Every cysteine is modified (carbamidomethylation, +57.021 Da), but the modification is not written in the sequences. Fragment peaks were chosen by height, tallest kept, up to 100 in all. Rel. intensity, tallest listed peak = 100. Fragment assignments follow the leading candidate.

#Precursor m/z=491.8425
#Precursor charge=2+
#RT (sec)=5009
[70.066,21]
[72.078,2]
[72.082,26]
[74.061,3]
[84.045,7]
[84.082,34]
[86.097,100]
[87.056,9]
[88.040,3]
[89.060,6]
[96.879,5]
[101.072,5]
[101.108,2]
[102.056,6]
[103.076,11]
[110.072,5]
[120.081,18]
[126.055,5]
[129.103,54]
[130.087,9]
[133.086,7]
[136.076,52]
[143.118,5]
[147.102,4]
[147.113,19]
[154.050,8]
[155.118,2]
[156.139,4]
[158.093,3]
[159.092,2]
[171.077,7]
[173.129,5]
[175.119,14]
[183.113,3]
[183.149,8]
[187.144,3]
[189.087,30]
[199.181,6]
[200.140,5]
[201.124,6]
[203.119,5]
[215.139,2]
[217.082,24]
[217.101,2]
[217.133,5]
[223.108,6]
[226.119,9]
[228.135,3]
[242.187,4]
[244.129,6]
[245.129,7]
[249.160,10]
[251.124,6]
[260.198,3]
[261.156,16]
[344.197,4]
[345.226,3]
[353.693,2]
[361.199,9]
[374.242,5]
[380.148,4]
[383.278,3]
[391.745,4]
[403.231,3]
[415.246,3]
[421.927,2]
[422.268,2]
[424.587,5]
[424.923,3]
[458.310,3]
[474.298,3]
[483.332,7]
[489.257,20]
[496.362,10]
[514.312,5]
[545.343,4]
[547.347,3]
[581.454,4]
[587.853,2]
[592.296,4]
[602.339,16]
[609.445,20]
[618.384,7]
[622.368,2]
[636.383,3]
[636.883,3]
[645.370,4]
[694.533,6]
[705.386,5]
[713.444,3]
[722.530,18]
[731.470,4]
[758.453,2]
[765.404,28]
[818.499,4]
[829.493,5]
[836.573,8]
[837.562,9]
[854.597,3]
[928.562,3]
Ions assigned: 147.113 y1 +K; 261.156 y2 +N; 374.242 y3 +L; 383.278 b3 +RLI; 496.362 b4 +L; 609.445 b5 +I; 722.530 b6 +L; 836.573 b7 +N; 129.103 y1-H2O; 130.087 y1-NH3; 244.129 y2-NH3; 581.454 a5; 694.533 a6; 483.332 precursor-NH3++; 84.082 imm. K-NH3; 86.097 imm. L/I; 87.056 imm. N; 101.108 imm. K
Top hit: RLILILNK (90%); alternatively RLLLLLNK (10%)
I/L variants: identical fragment masses.
Modifications: none
Chemical formula: C46H87N13O10
Error: +0.6 ppm
Intensity explained: 37%
Bonds covered: 5 of 7

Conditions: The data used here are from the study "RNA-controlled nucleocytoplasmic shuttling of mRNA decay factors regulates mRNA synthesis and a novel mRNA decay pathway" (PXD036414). The sample was prepared from Saccharomyces cerevisiae. The study asks how nucleocytoplasmic shuttling of the yeast mRNA decay factor Xrn1, imported by the karyopherin Kap120 through two nuclear localization sequences, controls mRNA synthesis and decay. Proteomics runs profile the interactome of FLAG-tagged Xrn1 purified from yeast. The sample: treatment: anti-FLAG pull-down (bait Xrn1-FLAG); extract: SDS-PAGE in-gel tryptic digest. The proteins had been digested by trypsin. Instrument = Q Exactive; fragmentation = HCD.